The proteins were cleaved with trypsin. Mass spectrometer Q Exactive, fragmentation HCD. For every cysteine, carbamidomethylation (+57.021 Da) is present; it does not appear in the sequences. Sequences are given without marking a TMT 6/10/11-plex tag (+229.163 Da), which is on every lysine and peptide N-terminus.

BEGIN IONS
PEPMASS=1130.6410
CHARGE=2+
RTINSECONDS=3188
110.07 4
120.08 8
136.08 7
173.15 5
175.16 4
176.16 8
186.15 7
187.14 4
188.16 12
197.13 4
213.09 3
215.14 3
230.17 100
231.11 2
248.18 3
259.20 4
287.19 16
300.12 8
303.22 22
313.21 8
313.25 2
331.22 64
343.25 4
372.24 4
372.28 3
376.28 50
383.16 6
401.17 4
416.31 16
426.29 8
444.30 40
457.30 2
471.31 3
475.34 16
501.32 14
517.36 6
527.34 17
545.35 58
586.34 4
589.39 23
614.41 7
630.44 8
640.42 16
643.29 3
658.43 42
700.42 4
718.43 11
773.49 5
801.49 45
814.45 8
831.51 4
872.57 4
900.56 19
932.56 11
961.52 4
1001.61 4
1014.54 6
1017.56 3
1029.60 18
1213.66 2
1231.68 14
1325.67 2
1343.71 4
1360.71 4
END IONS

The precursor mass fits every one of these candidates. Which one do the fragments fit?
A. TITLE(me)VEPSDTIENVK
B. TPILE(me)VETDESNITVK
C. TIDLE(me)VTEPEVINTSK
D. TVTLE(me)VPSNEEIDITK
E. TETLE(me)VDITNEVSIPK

TITLE(me)VEPSDTIENVK, labeled A. Number of matched b and y ions: 15 for A, 3 for B, 3 for C, 2 for D and 2 for E.

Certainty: highly likely
Assignments: 230.17 -> cleaved tag; 331.22 -> b1; 545.35 -> b3; 376.28 -> y1; 801.49 -> b5; 658.43 -> b4; 444.30 -> b2; 589.39 -> y3; 303.22 -> a1; 900.56 -> b6; 1029.60 -> b7; 527.34 -> b3-H2O; 475.34 -> y2; 640.42 -> b4-H2O; 416.31 -> a2; 1231.68 -> y9; 718.43 -> y4; 932.56 -> y6; 426.29 -> b2-H2O; 300.12 -> internal PSD; 630.44 -> a4; 517.36 -> a3; 773.49 -> a5; 1001.61 -> a7; 872.57 -> a6; 401.17 -> internal PSDT; 197.13 -> internal IT-H2O; 700.42 -> y4-H2O; 831.51 -> y5; 1360.71 -> y10; 187.14 -> internal IT-CO; 215.14 -> internal IT; 643.29 -> internal PSDTIE; 1213.66 -> y9-H2O